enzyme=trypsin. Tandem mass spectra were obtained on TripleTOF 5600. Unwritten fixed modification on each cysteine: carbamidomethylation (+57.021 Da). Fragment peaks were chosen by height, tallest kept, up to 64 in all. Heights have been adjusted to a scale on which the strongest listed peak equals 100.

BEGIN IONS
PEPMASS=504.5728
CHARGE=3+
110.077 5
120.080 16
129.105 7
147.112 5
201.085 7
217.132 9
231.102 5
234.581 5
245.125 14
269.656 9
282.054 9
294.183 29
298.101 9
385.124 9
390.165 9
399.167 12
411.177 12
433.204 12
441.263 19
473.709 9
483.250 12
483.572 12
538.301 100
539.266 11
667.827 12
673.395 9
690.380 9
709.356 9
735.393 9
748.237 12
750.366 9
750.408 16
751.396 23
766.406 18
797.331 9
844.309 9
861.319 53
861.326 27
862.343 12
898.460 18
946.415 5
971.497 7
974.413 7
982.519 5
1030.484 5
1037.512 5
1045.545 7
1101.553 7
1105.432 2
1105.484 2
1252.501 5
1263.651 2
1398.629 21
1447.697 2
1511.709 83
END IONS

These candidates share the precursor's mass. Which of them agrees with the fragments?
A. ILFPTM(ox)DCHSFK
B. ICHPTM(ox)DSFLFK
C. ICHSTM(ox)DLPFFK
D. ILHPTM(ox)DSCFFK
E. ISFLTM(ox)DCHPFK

C (ICHSTM(ox)DLPFFK). Per candidate, the matched b and y ions number 3 for A, 5 for B, 9 for C, 3 for D and 4 for E.

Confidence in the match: confident, 99%
What each peak is: 120.080 Imm-F, 147.112 y1, 269.656 y4++, 294.183 y2, 411.177 b3, 538.301 y4, 766.406 y6, 797.331 b7-CH4SO, 861.326 b7, 946.415 a8, 974.413 b8, 1398.629 y11, 1511.709 prec